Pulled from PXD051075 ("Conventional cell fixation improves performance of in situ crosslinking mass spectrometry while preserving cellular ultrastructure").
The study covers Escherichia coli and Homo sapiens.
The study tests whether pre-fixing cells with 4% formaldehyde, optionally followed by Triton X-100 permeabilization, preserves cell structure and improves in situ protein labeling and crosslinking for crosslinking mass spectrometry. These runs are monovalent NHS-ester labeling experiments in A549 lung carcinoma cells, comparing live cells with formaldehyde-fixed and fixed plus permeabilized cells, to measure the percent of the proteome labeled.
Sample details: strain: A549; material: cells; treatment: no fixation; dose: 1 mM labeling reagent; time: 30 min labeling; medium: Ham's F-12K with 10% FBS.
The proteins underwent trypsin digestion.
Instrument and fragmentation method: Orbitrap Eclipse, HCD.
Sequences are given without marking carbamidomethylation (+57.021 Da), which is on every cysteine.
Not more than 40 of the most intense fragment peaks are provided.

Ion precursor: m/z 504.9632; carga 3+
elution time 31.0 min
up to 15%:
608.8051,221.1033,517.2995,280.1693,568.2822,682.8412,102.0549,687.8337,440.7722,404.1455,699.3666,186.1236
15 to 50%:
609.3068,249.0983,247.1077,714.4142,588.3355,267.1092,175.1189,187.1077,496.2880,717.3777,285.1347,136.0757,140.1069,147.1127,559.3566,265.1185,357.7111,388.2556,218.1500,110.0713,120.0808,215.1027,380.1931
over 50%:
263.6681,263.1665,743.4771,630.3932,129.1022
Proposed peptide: none found
Neutral mass: 1511.868 Da